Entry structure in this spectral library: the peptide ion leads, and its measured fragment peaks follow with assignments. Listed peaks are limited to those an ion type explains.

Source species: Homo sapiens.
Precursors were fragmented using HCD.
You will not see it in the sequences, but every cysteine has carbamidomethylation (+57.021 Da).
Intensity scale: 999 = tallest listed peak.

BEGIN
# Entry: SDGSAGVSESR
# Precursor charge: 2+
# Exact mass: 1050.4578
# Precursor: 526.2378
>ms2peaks
mz[175.072] = 148 "a2+"
mz[175.120] = 71 "y1+"
mz[203.067] = 283 "b2+"
mz[242.078] = 86 "b3-H2O+"
mz[245.125] = 26 "y2-NH3+"
mz[260.089] = 130 "b3+"
mz[262.152] = 397 "y2+"
mz[329.111] = 91 "b4-H2O+"
mz[391.195] = 65 "y3+"
mz[400.149] = 58 "b5-H2O+"
mz[457.171] = 47 "b6-H2O+"
mz[478.228] = 539 "y4+"
mz[577.296] = 163 "y5+"
mz[617.295] = 53 "y6-NH3+"
mz[634.319] = 999 "y6+"
mz[705.356] = 558 "y7+"
mz[792.391] = 139 "y8+"
mz[831.399] = 51 "y9-H2O+"
mz[849.411] = 337 "y9+"
END
Confidence: confident, 99%